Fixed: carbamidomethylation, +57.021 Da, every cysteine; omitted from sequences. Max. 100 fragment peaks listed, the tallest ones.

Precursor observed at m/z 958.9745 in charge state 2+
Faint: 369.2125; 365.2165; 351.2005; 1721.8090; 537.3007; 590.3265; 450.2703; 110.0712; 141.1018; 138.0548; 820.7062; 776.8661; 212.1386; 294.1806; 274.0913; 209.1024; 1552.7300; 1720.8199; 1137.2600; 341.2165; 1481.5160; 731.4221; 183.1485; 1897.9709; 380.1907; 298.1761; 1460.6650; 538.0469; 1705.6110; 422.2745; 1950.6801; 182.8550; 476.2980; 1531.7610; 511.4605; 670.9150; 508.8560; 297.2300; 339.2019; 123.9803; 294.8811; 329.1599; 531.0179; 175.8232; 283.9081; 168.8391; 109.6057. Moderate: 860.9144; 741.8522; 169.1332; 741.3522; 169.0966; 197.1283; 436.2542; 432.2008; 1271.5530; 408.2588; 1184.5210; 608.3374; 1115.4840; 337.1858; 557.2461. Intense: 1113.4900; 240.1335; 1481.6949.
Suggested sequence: PVPAAPLSAPGPCAAQPCR
P(correct): 0.90
Could also be: nothing close
PTMs: only the fixed ones
Formula: C82H133N25O24S2
Calculated monoisotopic mass: 1915.9397 Da
Mass error: -2.7 ppm
Bond coverage: 8 of 18
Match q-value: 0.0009
Protein match: Delta and Notch-like epidermal growth factor-related receptor (DNER, A0A3Q2HIA5)
Taxon: Equus caballus
Neutral mass: 1915.934 Da
Termini: one end was not made by the enzyme
Peak assignments:
432.2008,y3
1113.4900,y10
557.2461,y10^2
1184.5210,y11
1271.5530,y12
1481.6949,y14
741.3522,y14^2
1552.7300,y15
776.8661,y15^2
1720.8199,y17
860.9144,y17^2
197.1283,b2
294.1806,b3
365.2165,b4
436.2542,b5
169.1332,a2
408.2588,a5
141.1018,int PA-CO
169.0966,int PA
240.1335,int PAA
298.1761,int PLS
337.1858,int PAAP
339.2019,int VPAA
369.2125,int APLS
450.2703,int PAAPL
537.3007,int PAAPLS
741.8522,y14^2 iso1

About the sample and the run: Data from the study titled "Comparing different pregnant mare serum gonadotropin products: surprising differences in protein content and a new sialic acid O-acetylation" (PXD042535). The biological material was derived from Equus caballus. Recorded for this sample: material: pregnant mare serum gonadotropin product; product: company D. Enzymatic digestion was performed using trypsin. The experiment used Q Exactive as its mass spectrometer.